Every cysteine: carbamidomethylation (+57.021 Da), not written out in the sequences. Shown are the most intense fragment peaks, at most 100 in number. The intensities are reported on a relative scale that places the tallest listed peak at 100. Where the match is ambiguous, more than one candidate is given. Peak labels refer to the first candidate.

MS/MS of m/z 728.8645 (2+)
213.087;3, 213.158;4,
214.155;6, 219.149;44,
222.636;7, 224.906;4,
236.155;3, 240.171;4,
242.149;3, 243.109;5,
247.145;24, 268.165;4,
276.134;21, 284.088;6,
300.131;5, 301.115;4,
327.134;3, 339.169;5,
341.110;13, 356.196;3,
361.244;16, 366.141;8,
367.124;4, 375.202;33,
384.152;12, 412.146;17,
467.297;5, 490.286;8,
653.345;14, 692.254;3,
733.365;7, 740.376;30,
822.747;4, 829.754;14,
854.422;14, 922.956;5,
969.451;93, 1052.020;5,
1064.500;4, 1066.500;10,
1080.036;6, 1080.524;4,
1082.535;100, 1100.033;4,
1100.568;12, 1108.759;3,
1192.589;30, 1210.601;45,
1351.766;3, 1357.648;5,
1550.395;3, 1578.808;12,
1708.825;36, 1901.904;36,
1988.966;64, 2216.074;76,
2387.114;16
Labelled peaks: y9 at 1082.535, y8 at 969.451, y10 at 1210.601, a2 at 219.149, b3 at 375.202, y10-H2O at 1192.589, y6 at 740.376, b2 at 247.145, int(FQ) at 276.134, y3 at 361.244, y5 at 653.345, y4 at 490.286, int(QL-CO) at 214.155, y11 at 1357.648, int(QL) at 242.149
Peptide candidates: {"VFQLNDSYETLK": 0.85}
Modified residues: none | Bond coverage: 8 of 11 | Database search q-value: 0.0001 | Protein: V-type proton ATPase subunit a (BJF96_g319, A0A2J8CI87) | Location: 115-126 | Neutral mass: 1455.714 Da | Residues whose order the peaks leave open: N5-D6, T10-K12

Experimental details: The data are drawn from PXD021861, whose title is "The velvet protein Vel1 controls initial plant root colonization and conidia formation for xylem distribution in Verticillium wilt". Organism(s): Verticillium dahliae JR2. Sample details: strain: JR2; material: mycelium; medium: potato dextrose medium; time: 72 h growth; extract: GFP-Trap affinity pull-down. Protein cleavage by trypsin. Run on Q Exactive HF. Fragments with a clear isotope pattern were recalculated as singly charged ions.